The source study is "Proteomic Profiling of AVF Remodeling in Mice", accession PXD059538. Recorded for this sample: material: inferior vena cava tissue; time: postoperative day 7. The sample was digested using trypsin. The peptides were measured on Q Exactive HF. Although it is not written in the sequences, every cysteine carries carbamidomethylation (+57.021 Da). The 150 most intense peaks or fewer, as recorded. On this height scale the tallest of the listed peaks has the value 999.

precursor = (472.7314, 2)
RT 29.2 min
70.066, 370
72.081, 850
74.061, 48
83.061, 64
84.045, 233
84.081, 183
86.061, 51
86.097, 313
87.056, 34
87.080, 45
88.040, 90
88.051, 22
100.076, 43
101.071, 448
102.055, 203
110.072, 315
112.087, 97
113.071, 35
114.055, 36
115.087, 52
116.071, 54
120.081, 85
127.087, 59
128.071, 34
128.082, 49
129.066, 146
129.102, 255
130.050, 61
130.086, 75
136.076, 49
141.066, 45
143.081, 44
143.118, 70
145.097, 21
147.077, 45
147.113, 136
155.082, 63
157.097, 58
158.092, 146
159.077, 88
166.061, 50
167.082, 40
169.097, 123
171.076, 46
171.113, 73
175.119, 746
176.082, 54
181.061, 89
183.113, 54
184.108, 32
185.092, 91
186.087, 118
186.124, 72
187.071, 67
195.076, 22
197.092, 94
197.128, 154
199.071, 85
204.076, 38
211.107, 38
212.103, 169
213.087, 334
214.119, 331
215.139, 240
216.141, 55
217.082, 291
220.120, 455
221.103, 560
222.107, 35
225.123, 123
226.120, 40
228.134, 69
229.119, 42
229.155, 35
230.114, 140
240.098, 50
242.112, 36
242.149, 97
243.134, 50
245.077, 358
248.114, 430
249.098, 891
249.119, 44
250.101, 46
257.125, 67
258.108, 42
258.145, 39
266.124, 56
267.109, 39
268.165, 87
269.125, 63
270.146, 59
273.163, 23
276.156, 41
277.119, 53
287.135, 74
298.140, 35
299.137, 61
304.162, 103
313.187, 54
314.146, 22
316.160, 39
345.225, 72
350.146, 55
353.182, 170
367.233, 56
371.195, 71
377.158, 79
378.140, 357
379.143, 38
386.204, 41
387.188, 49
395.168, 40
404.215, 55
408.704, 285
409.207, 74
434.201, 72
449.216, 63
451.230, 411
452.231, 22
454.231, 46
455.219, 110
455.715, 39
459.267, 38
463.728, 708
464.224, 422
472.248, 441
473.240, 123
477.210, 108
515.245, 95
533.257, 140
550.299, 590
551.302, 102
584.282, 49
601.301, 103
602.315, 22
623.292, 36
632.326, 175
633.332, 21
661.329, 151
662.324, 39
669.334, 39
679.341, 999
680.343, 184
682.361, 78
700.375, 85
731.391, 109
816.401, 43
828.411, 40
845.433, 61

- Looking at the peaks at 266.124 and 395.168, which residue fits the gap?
  For a gap of 129.044, the match is glutamate (E), with residue mass 129.043.

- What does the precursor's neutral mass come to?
  943.448 Da, found by subtracting 1.00728 from the m/z and multiplying the difference by 2.

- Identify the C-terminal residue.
  The residue is arginine (R).

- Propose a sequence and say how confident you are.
  QHEVFER
Conf.: 0.99

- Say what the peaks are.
  y5 679.341
b2-NH3 249.098
immonium V 72.081
y1 175.119
precursor-H2O++ 463.728
y4 550.299
a1 101.071
b2-H2O 248.114
y3 451.230
b3-NH3 378.140
immonium H 110.072
y6++ 408.704
immonium E-H2O 84.045
immonium E 102.055
y5 13C 680.343
y5-H2O 661.329
y1-NH3 158.092
b4-NH3 477.210
y2 304.162
y4 13C 551.302
immonium R-NH3 112.087
immonium F 120.081
b3-H2O 377.158
y2-NH3 287.135
y6++ 13C 409.207
y3-NH3 434.201
b2 266.124
int(FE) 277.119
b2-NH3 13C 250.101
b2-H2O 13C 249.119
y6 816.401
int(EV) 229.119
b3 395.168
int(HE) 267.109
int(EV-H2O) 211.107
b3-NH3 13C 379.143
b5-H2O 623.292
y3 13C 452.231
Likely co-fragmented peptide: VNVVEQEK [z=2] - y1 147.113, b2 214.119, y2 276.156, b3 313.187, y3 404.215, y4 533.257, y5 632.326, y6 731.391, y7 845.433